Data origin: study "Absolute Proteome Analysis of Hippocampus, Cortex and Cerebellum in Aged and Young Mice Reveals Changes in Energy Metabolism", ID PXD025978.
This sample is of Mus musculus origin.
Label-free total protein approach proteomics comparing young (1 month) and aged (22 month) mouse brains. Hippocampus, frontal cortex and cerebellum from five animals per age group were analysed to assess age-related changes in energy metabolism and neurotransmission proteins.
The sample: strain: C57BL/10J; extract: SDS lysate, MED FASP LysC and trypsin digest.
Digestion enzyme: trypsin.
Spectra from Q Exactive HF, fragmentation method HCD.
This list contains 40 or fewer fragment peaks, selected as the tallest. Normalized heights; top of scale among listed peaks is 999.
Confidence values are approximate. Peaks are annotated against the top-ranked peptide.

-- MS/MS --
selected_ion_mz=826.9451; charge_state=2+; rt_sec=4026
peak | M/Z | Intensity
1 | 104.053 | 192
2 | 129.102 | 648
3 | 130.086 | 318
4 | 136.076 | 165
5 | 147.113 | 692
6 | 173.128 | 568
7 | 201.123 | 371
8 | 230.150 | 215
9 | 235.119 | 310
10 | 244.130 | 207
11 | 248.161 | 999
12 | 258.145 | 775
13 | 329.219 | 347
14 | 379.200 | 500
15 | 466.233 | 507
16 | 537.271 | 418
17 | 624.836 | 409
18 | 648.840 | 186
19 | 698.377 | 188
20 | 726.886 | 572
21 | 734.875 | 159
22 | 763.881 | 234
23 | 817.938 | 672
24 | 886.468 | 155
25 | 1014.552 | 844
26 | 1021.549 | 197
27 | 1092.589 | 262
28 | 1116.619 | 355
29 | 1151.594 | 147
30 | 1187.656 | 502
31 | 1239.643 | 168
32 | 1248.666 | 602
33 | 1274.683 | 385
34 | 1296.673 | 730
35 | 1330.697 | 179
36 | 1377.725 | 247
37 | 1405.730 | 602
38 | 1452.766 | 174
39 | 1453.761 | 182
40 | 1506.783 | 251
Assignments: 147.113 [y1]; 248.161 [y2]; 379.200 [y3]; 466.233 [y4]; 537.271 [y5]; 1021.549 [y9]; 1092.589 [y10]; 1239.643 [y11]; 1296.673 [y12]; 648.840 [y12 2+]; 698.377 [y13 2+]; 1452.766 [y14]; 726.886 [y14 2+]; 201.123 [b2]; 258.145 [b3]; 1116.619 [b11]; 1187.656 [b12]; 1274.683 [b13]; 1405.730 [b14]; 1506.783 [b15]; 129.102 [y1-H2O]; 130.086 [y1-NH3]; 1377.725 [y13-H2O]; 173.128 [a2]; 230.150 [a3]; 817.938 [precursor-H2O 2+]; 104.053 [Imm-M]; 1453.761 [y14 13C]
First choice: SLGVGFATRQVASMTK (confident)
Modifications: none
Formula: C71H121N21O22S
Precursor mass error: +2.5 ppm
Cleavages seen: 11 of 15
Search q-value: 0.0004
Taxon: Mus musculus
Measured neutral mass: 1651.876 Da
Order taken from the database: S1-L2, T8-V11